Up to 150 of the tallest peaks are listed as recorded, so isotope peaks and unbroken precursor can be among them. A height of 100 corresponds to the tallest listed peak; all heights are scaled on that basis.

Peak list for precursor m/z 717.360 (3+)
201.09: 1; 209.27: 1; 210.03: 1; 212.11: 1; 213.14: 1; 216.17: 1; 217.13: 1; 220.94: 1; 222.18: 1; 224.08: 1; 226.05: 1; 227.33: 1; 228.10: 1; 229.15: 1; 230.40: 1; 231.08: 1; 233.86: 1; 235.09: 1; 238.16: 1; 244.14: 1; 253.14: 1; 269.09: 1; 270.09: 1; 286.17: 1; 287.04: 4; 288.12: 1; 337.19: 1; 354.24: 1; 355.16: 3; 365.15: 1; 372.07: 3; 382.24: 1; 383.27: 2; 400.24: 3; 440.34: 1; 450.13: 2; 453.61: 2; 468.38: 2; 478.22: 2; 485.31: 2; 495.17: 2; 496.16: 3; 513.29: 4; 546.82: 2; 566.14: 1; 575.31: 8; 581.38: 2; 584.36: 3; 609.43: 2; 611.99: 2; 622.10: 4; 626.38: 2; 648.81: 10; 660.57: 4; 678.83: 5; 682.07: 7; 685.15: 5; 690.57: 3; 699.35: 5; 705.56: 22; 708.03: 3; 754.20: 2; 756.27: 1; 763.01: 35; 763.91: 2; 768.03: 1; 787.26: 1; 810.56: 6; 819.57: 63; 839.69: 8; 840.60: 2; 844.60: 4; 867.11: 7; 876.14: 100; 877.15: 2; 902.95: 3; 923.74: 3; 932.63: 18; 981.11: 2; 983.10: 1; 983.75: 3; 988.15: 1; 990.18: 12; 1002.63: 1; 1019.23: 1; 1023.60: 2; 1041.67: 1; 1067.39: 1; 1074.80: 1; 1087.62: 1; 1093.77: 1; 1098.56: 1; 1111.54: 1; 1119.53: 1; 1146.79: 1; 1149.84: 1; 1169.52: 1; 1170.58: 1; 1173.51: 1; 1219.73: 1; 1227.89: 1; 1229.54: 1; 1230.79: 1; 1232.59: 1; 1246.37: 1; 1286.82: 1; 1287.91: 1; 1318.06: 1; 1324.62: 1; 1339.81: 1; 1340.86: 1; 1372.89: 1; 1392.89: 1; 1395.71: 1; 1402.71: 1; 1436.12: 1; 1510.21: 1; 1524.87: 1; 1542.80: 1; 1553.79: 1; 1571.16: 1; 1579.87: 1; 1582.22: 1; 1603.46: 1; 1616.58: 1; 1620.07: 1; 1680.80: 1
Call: GNDILIDLFGADHHGYINR(+10) (confident)
Modifications: a heavy SILAC label on R19 | Calculated monoisotopic mass: 2149.0580 Da | From protein: Arginine--tRNA ligase (argS, A6QER9) | Protein's organism: Staphylococcus aureus | Measured neutral mass: 2149.058 Da | Order not shown by the fragments: G1-N2, F9-N18
Peak assignments:
287.04  b3
400.24  b4
495.17  b5-H2O
496.16  b5-NH3
513.29  b5
575.31  y4 or y10 2+
584.36  y15 3+
609.43  b6-NH3
622.10  y16 3+
626.38  b6
648.81  y11 2+
660.57  y17 3+
705.56  y12 2+
763.01  y13 2+
810.56  y14-H2O 2+
819.57  y14 2+
867.11  y15-H2O 2+
876.14  y15 2+
932.63  y16 2+
983.75  b18 2+
990.18  y17 2+

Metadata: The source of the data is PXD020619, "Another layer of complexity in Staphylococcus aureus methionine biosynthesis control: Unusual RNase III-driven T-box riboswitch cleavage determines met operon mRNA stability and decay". The sample originates from Staphylococcus aureus subsp. aureus str. Newman. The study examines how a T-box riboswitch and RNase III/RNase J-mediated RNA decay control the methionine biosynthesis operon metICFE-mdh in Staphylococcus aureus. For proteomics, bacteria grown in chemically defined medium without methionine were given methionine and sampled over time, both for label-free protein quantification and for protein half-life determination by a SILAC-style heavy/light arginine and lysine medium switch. Sample details: strain: Newman; material: cells; medium: chemically defined medium without methionine; treatment: methionine addition after methionine deprivation; dose: 10 mM methionine. Protein digestion was performed with trypsin. Fragment tolerance: 0.5 m/z.